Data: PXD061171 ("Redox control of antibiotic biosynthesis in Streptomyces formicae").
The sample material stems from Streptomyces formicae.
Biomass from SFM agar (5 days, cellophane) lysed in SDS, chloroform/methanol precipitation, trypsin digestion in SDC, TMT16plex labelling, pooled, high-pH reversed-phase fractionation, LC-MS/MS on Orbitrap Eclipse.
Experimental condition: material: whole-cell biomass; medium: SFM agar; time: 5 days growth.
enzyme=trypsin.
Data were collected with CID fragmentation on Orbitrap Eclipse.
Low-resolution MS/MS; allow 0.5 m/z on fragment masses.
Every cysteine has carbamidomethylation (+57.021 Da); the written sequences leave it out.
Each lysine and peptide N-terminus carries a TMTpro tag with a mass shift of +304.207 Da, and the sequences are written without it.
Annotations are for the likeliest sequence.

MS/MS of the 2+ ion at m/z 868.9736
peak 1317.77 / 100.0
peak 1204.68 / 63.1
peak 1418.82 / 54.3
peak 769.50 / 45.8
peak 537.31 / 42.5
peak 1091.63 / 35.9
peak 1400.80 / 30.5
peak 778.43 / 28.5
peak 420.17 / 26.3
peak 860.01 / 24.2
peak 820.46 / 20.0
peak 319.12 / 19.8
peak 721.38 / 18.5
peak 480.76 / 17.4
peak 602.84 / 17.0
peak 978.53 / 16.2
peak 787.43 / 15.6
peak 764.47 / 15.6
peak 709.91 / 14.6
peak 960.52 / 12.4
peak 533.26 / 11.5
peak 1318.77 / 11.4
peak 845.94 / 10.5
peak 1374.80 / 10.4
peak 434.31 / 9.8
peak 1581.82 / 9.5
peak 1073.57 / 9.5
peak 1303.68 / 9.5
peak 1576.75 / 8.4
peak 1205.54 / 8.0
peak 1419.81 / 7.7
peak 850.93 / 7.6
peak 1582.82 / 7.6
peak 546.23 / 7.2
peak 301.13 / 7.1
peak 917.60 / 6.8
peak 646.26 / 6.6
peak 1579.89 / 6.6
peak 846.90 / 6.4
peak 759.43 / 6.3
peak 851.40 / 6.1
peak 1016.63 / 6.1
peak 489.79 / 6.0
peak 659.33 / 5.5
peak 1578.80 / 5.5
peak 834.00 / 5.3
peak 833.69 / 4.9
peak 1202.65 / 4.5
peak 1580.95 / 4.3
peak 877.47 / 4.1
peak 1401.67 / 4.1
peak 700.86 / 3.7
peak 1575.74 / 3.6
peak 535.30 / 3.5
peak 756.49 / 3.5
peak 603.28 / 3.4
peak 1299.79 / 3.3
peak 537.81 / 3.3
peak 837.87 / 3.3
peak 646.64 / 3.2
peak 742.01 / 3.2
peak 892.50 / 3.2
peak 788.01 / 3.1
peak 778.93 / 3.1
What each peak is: y2-H2O at 301.13 | y2 at 319.12 | y3 at 420.17 | b1 at 434.31 | y4 at 533.26 | b2 at 535.30 | y5 at 646.26 | b4 at 721.38 | y6 at 759.43 | b12-H2O(2+) at 769.50 | b12(2+) at 778.43 | b5 at 820.46 | precursor-H2O(2+) at 860.01 | b6 at 877.47 | y8 at 917.60 | b7-H2O at 960.52 | b7 at 978.53 | y9 at 1016.63 | b8-H2O at 1073.57 | b8 at 1091.63 | y11 at 1202.65 | b9 at 1204.68 | b9 M+1 at 1205.54 | b10-H2O at 1299.79 | y12 at 1303.68 | b10 at 1317.77 | b10 M+1 at 1318.77 | b11-H2O at 1400.80 | b11-H2O M+1 at 1401.67 | b11 at 1418.82 | b11 M+1 at 1419.81
Candidates, best first:
* ETGEVGTLLITHY	firm
Mods: only the fixed ones | Formula: C72[13C]7H126N16[15N]2O25 | Calculated monoisotopic mass: 1735.9317 Da | Error: +0.5 ppm | Explained intensity: 69% | Bond coverage: 11 of 12 | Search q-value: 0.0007 | Measured neutral mass: 1735.933 Da